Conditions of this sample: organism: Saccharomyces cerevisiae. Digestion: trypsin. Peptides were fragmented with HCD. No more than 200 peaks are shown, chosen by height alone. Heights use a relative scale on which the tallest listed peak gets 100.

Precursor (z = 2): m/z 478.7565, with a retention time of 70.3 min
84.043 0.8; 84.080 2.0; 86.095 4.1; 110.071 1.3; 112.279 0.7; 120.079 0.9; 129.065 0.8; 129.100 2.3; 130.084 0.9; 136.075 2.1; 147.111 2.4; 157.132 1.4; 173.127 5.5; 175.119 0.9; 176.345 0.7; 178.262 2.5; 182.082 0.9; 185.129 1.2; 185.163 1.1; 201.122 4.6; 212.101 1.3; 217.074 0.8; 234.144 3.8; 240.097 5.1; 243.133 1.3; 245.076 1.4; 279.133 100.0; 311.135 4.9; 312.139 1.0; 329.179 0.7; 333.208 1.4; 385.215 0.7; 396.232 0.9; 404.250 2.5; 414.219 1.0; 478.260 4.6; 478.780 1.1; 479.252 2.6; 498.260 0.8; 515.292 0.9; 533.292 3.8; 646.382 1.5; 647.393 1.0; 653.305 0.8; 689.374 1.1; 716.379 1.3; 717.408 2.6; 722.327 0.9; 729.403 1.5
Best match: [Gln->pyro-Glu]-QQALEAVSK
Chance of being right: 99%
PTMs: cyclisation to pyroglutamate on the N-terminus | Formula: C41H69N11O15 | Precursor mass error: +1.0 ppm | Bond coverage: 7 of 8 | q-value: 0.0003 | Stretches of unproven order: Q1-Q2
Identified fragments:
* 84.043 = a1+
* 84.080 = imm. K-NH3
* 86.095 = imm. L/I
* 129.100 = y1-H2O+
* 130.084 = y1-NH3+
* 147.111 = y1+
* 212.101 = a2+
* 234.144 = y2+
* 240.097 = b2+
* 311.135 = b3+
* 312.139 = b3+ M+1
* 333.208 = y3+
* 404.250 = y4+
* 533.292 = y5+
* 646.382 = y6+
* 717.408 = y7+